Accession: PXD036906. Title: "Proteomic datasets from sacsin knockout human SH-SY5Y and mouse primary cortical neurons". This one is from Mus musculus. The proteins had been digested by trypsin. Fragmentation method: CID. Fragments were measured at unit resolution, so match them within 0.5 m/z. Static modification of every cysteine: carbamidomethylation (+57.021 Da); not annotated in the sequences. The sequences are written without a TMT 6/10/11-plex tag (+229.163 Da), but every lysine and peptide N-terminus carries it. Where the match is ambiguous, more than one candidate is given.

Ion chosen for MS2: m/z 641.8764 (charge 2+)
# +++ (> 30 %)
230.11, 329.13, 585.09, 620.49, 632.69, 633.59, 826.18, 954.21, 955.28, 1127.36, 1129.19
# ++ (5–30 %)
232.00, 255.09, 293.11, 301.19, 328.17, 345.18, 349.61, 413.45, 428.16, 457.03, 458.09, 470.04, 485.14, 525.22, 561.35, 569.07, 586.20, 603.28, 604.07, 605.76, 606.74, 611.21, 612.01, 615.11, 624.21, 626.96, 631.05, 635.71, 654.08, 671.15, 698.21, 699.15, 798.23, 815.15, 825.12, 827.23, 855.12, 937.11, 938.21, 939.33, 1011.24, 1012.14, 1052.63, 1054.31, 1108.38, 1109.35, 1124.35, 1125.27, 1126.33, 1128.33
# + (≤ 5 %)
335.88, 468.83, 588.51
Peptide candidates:
#1 VVGWSGPVPR	0.90
#2 DLSGRPVGPR	0.10
Modifications: only the fixed ones
Formula: C57[13C]4H96N15[15N]O14
Monoisotopic mass: 1281.7396 Da
Precursor mass error: -1.1 ppm
Cleavages seen: 8 of 9
Stretches of unproven order: P7-V8
Peak annotations for the first candidate: 525.22 y5, 612.01 y6, 798.23 y7, 855.12 y8, 954.21 y9, 329.13 b1, 485.14 b3, 671.15 b4, 815.15 b6, 1011.24 b8, 1108.38 b9, 457.03 a3, 428.16 b2 or y8++, 632.69 p-H2O++, 633.59 p-NH3++, 1012.14 b8 13C